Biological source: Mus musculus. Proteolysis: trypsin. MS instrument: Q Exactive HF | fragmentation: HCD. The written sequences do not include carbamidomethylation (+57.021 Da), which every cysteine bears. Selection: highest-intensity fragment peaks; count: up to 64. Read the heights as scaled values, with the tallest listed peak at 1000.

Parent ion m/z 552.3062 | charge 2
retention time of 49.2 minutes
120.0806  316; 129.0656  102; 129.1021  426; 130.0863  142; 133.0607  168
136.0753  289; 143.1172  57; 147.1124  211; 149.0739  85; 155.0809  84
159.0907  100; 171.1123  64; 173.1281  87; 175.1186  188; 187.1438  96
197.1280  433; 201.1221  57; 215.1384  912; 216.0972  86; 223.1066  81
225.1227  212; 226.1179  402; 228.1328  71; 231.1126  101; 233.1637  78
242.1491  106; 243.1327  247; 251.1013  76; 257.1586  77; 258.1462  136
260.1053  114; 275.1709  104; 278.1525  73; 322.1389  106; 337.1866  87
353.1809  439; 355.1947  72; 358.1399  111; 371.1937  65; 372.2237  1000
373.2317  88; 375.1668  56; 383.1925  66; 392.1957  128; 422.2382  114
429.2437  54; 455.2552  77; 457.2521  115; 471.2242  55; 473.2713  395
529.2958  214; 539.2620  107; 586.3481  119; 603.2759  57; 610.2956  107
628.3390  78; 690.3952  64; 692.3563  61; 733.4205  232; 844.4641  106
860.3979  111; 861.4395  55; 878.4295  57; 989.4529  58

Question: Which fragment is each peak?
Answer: y1 147.1124; y2 275.1709; y3 372.2237; y4 473.2713; y5 586.3481; y6 733.4205; b2 243.1327; b3 371.1937; y1-H2O 129.1021; y1-NH3 130.0863; y2-H2O 257.1586; y2-NH3 258.1462; y3-NH3 355.1947; y4-H2O 455.2552; y4-H2O 2+ 228.1328; y7-NH3 844.4641; y7-H2O 2+ 422.2382; b2-H2O 225.1227; b3-H2O 353.1809; a2 215.1384; int(PQ) 226.1179; int(LQ) 242.1491; imm F 120.0806

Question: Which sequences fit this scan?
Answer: ELQFITPQK (confident, 99%)

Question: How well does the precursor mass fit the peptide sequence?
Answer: m/z calculated: 552.3084. Resulting error: -4.0 ppm.